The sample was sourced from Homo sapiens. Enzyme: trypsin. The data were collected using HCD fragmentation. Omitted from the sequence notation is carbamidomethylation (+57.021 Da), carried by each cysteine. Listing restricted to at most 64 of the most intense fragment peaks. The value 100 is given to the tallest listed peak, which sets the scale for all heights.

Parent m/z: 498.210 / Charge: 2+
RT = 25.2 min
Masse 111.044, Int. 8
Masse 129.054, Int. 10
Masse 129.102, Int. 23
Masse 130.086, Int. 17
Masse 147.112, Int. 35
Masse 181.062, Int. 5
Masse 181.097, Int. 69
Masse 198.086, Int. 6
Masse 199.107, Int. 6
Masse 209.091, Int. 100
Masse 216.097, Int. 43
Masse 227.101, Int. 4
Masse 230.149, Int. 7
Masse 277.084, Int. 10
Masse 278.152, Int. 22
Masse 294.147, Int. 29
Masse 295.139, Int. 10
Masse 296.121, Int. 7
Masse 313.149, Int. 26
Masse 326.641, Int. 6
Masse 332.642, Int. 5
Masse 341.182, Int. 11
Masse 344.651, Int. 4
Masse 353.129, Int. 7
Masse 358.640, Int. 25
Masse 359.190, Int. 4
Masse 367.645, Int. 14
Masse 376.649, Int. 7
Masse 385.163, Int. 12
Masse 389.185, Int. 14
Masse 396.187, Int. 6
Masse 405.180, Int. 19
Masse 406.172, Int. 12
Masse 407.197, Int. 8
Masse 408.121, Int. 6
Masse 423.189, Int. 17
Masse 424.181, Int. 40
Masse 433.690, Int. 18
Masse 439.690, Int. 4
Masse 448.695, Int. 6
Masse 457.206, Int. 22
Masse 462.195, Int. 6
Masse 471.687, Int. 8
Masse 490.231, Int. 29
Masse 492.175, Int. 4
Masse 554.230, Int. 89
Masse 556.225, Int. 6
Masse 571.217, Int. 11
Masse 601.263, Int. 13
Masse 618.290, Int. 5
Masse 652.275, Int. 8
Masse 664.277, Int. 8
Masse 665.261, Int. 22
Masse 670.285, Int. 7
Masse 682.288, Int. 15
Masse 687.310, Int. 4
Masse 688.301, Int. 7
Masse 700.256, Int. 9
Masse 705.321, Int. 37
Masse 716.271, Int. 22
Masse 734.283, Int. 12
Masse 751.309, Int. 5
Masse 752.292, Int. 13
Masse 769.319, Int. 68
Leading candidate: EPSQM[+15.9949]EMK 60%; alternatively EPSQMEM[+15.9949]K 40%
The peaks do not settle the modification site.
Source protein: Protein PRRC2B (PRRC2B, Q5JSZ5); Organism: Homo sapiens; Measured neutral mass: 994.405 Da
Peaks accounted for (first sequence): 147.11 (y1), 278.15 (y2), 407.20 (y3), 554.23 (y4), 682.29 (y5), 769.32 (y6), 385.16 (y6(2+)), 433.69 (y7(2+)), 227.10 (b2), 129.10 (y1-18), 130.09 (y1-17), 389.19 (y3-18), 490.23 (y4-64), 618.29 (y5-64), 664.28 (y5-18), 665.26 (y5-17), 332.64 (y5-18(2+)), 705.32 (y6-64), 751.31 (y6-18), 752.29 (y6-17), 376.65 (y6-17(2+)), 209.09 (b2-18), 296.12 (b3-18), 424.18 (b4-18), 571.22 (b5-18), 700.26 (b6-18), 199.11 (a2), 198.09 (internal SQ-18), 216.10 (internal SQ), 277.08 (internal M[+15.9949]E), 295.14 (internal PSQ-18), 313.15 (internal PSQ), 408.12 (internal M[+15.9949]EM), 492.18 (internal SQM[+15.9949]E)